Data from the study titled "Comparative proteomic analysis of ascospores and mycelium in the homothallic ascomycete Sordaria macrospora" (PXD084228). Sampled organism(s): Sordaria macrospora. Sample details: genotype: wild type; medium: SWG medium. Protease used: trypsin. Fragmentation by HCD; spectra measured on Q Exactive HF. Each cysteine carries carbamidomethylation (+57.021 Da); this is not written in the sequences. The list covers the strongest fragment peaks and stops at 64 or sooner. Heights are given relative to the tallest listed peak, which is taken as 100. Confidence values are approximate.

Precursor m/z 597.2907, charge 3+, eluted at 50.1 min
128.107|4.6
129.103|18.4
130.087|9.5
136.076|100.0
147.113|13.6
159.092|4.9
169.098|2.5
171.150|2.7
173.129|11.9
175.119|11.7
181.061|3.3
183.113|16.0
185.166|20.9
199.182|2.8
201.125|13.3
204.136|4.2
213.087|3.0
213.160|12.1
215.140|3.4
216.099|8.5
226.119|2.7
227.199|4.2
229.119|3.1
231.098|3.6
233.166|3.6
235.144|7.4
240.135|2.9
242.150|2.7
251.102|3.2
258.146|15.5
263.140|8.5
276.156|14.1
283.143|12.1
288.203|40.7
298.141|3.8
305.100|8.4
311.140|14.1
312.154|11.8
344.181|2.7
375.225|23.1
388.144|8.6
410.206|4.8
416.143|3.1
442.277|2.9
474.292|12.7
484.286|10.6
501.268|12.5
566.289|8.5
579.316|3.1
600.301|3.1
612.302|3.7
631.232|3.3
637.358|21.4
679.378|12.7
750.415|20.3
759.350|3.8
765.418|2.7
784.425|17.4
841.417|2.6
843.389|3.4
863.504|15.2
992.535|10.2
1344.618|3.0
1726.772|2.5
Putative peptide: VISQGDAGDYFYVVEK
Assignment confidence: 90%
Mods: none
Bonds covered: 9 of 15
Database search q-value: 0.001
Stretches of unproven order: V1-I2, S3-D6, A7-D9
Fragment matches:
129.103 y1-H2O
130.087 y1-NH3
136.076 Y immonium
147.113 y1
173.129 IS-CO internal
183.113 IS-H2O internal
185.166 a2
201.125 IS internal
213.160 b2
216.099 SQ internal
229.119 VE internal
235.144 YV-CO internal
258.146 y2-H2O
263.140 YV internal
276.156 y2
283.143 YF-CO internal
311.140 YF internal
375.225 y3
410.206 FYV internal
474.292 y4
600.301 b6
637.358 y5
784.425 y6
843.389 b9
1344.618 y12-H2O